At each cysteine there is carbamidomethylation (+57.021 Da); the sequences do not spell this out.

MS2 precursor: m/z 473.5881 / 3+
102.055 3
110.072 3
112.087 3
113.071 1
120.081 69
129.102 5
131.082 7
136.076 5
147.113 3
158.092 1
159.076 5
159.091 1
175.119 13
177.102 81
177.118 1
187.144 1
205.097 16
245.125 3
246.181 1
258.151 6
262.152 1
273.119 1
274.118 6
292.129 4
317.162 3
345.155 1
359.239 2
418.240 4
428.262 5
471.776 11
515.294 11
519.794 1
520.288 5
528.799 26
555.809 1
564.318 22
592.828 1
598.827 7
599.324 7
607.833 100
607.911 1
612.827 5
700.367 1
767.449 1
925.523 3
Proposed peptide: GFSANSARLPGVSR (firm)
Modified residues: none
Formula: C60H99N21O19
Calculated monoisotopic mass: 1417.7426 Da
Intensity explained: 92%
Precursor neutral mass: 1417.742 Da
Residues the ladder does not order: G1-F2, A7-L9, G11-V12
Assigned peaks: y1 +R 175.119 | y2 +S 262.152 | y4 +GV 418.240 | y5 +P 515.294 | y5++ 258.151 | y8++ +ARL 428.262 | y9++ +S 471.776 | y10++ +N 528.799 | y11++ +A 564.318 | y12++ +S 607.833 | b2 +GF 205.097 | b3 +S 292.129 | y1-NH3 158.092 | y2-NH3 245.125 | y7-NH3 767.449 | y9-NH3 925.523 | y10-H2O++ 519.794 | y10-NH3++ 520.288 | y11-NH3++ 555.809 | y12-H2O++ 598.827 | y12-NH3++ 599.324 | b3-H2O 274.118 | b4-H2O 345.155 | a2 177.102 | int. SA-CO 131.082 | int. SA 159.076 | int. SAN 273.119 | imm R-NH3 112.087 | imm F 120.081

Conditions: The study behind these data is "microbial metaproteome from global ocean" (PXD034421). This one is from Escherichia coli. Recorded for this sample: material: seawater plankton. The sample was digested using trypsin. Spectrometer: Q Exactive.